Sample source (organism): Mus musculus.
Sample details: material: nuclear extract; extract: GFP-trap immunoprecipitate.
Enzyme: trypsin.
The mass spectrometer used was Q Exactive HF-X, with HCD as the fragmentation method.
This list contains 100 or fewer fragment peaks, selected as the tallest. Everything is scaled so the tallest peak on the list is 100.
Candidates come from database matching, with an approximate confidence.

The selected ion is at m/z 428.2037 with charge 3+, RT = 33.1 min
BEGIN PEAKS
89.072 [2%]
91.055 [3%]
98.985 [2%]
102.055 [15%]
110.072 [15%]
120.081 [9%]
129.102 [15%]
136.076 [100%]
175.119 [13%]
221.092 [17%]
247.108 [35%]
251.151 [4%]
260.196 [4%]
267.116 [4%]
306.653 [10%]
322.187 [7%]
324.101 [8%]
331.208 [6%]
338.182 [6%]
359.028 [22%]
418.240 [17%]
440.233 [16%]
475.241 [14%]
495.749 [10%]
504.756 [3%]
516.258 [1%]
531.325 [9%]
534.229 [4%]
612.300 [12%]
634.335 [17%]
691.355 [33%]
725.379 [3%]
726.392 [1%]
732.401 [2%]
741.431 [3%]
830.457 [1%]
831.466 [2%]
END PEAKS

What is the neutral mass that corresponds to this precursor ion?
Subtract 1.00728 from the m/z and multiply the result by 3: 1281.589 Da.

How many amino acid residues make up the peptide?
Length: 10 residues.

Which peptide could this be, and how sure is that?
{"(-17.03)-QYEGPLHHYR": 0.99}

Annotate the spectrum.
imm. Y = 136.076 | a2 = 247.108 | y7^2+ = 440.233 | imm. H = 110.072 | imm. E = 102.055 | y3 = 475.241 | y1 = 175.119 | y4 = 612.300 | y4^2+ = 306.653 | y8-18^2+ = 495.749 | y2 = 338.182 | internal LH = 251.151 | y5 = 725.379 | y8^2+ = 504.756
Further peaks fit a co-eluting peptide: YGCLSGVR (2+, m/z 427.71): b2 = 221.092 | b3 = 324.101 | y3 = 331.208 | y4 = 418.240 | y5 = 531.325 | y6 = 634.335 | y7 = 691.355